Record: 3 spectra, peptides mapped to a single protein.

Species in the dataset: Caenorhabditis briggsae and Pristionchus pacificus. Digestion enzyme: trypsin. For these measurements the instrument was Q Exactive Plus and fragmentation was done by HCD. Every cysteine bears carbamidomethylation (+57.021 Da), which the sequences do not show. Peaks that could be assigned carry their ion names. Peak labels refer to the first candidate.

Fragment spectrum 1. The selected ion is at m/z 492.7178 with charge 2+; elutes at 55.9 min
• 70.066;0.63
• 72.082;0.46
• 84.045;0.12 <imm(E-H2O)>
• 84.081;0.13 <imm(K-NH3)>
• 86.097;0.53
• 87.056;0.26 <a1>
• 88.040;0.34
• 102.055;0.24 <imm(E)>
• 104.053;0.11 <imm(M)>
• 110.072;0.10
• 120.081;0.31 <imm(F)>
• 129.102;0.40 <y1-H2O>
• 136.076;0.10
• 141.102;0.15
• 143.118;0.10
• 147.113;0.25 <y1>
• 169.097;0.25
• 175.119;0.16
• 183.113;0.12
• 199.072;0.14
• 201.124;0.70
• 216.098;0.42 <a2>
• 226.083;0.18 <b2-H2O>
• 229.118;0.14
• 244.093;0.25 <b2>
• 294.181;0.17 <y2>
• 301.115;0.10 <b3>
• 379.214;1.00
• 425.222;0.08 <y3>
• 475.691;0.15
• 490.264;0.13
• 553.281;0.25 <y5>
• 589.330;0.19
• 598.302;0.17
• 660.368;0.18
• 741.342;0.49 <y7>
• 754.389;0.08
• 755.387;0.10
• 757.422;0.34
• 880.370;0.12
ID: NEGMGAMFK
P(correct): 99%

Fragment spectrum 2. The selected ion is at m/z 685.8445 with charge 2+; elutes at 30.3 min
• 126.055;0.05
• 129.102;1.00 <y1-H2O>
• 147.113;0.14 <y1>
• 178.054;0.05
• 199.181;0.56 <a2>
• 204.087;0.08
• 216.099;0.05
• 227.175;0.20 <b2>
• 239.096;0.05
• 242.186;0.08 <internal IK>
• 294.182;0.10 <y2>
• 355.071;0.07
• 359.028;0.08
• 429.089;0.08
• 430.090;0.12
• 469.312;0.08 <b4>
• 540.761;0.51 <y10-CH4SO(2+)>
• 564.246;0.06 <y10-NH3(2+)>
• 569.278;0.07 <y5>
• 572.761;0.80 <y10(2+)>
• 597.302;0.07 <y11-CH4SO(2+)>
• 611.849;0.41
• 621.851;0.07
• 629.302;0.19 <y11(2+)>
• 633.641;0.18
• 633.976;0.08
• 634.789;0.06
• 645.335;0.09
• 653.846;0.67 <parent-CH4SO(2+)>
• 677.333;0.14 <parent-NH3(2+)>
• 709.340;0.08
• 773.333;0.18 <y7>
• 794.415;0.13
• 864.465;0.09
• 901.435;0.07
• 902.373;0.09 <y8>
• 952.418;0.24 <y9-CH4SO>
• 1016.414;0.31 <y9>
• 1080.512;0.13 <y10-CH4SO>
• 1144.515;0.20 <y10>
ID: IIKNEGM[+15.9949]GAM[+15.9949]FK
P(correct): 99%

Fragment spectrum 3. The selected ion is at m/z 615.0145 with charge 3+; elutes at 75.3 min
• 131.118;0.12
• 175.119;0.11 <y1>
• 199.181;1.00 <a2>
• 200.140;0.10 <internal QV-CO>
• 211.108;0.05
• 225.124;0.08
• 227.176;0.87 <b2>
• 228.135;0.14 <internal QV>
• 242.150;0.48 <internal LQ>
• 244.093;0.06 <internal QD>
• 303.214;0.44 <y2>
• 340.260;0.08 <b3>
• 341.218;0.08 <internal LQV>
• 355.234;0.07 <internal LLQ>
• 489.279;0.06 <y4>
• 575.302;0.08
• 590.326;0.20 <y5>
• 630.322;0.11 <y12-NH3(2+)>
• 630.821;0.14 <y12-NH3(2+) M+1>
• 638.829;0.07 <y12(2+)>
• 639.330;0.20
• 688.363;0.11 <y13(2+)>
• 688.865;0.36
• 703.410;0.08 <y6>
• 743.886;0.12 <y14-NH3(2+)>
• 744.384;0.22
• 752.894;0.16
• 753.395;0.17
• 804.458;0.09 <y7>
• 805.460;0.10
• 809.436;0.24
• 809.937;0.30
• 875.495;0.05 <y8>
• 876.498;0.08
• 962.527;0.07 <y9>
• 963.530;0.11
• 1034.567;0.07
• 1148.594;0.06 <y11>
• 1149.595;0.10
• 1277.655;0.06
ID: LLLQVQDASATITADKR
P(correct): 99%

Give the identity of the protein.
ADP/ATP translocase (WBGene00278440, A0A454Y0P1, Pristionchus pacificus).

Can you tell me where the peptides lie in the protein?
LLLQVQDASATITADKR (39-55), IIKNEGMGAMFK (263-274), NEGMGAMFK (266-274).

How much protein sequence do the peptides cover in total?
10% of the protein: 29 of 300 residues.